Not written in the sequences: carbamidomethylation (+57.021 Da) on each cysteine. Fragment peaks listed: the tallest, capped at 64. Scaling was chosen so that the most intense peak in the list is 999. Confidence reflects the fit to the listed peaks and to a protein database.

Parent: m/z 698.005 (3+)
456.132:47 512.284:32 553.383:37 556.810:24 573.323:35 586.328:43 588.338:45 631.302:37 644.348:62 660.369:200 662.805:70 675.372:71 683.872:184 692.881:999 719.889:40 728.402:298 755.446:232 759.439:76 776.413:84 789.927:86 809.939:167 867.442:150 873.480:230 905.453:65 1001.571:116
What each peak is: 692.881: y13^2+, 728.402: y14^2+, 873.480: y8, 660.369: y6, 683.872: y13-H2O^2+, 809.939: y15^2+, 867.442: y16^2+, 1001.571: y9, 759.439: y7, 644.348: y12^2+, 456.132: b5-H2O, 719.889: y14-NH3^2+, 512.284: int(PGTQK), 556.810: y10-NH3^2+
Assignment: GGDEDYAPGTQKNVSGEVIR (prob. 0.90)
Modified residues: none; Molecular formula: C87H138N26O34; Intensity explained: 76%; Bond coverage: 9 of 19; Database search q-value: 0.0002; Residues whose order the peaks leave open: G1-E4, G9-Q11, S15-R20

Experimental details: Sample source (organism): Arabidopsis thaliana. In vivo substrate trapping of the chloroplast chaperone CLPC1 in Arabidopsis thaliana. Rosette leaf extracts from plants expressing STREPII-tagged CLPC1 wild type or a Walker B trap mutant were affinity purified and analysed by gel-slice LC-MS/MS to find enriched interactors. Sample conditions: material: rosette leaf, StrepTactin affinity eluate. The proteins had been digested by trypsin. The data come from Q Exactive.